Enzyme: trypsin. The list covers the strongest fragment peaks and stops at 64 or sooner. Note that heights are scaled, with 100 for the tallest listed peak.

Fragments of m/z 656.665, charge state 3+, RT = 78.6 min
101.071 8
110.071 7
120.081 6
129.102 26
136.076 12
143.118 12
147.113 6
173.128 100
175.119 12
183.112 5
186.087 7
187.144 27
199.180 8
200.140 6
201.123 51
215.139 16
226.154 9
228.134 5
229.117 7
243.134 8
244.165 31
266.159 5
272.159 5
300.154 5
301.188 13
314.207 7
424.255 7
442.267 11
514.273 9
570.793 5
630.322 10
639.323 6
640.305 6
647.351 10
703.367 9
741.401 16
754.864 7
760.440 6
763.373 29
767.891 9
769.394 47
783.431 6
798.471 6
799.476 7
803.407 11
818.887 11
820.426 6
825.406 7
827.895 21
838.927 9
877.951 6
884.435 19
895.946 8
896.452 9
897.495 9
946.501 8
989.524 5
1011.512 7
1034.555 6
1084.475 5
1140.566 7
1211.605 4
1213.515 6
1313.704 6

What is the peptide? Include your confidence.
SLLEGQEAH[Carbamidomethyl]YNNLPTPK
Confidence: 90%
Lower-ranked matches: none

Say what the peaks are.
imm Q	101.07
imm H	110.07
y1-H2O	129.10
imm Y	136.08
y1	147.11
a2	173.13
b2-H2O	183.11
int(GQ)	186.09
int(NL-CO)	200.14
b2	201.12
int(LE-CO)	215.14
y2-H2O	226.15
int(NL)	228.13
int(LE)	243.13
y2	244.17
int(LEG)	300.15
b3	314.21
y4-H2O	424.26
y4	442.27
y9++	570.79
b13-H2O++	754.86
y13++	763.37
y7	783.43
y14-H2O++	818.89
y14++	827.90
y15++	884.44
y8	946.50
y10	1211.61

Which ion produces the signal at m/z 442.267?
The peak at m/z 442.267 is assigned to y4, which represents the last 4 residues (PTPK), charge 1+.

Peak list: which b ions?
b2 and b3.

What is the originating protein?
Keratin, type I cytoskeletal 19 (Krt19, P19001), residues 385 to 401.

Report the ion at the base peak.
Identity of m/z 173.128: a2 - the first 2 residues (SL), charge 1+, minus CO.